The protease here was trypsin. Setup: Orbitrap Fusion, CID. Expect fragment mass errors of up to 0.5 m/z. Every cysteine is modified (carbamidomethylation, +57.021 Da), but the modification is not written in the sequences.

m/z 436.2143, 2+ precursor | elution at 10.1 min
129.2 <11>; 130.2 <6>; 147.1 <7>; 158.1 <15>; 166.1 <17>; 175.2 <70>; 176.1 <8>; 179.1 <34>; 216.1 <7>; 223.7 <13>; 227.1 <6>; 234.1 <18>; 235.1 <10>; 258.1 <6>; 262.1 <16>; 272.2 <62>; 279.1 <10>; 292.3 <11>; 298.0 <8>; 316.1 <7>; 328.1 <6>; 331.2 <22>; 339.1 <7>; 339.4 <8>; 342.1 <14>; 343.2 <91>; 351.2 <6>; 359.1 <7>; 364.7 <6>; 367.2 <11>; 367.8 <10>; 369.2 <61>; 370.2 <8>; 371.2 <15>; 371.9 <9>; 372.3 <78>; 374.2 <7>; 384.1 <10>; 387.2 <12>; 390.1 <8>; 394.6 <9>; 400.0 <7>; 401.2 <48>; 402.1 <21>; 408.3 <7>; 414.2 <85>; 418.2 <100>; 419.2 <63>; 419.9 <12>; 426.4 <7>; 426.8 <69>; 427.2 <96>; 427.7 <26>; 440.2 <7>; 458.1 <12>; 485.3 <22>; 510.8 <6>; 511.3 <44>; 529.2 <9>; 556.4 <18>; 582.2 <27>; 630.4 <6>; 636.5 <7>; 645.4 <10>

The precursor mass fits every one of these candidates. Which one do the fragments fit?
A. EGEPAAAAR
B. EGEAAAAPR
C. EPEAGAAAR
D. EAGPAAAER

B
The b and y ion matches total 6 for A, 12 for B, 5 for C and 5 for D.

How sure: confident, 99%
Annotated peaks:
427.2	precursor-H2O++
343.2	y3
414.2	y4
175.2	y1
272.2	y2
369.2	b4-H2O
511.3	b6-H2O
582.2	b7-H2O
485.3	y5
556.4	y6
158.1	y1-NH3
387.2	b4
458.1	b5
371.9	y8++
529.2	b6
370.2	b4-H2O isotope
316.1	b3
440.2	b5-H2O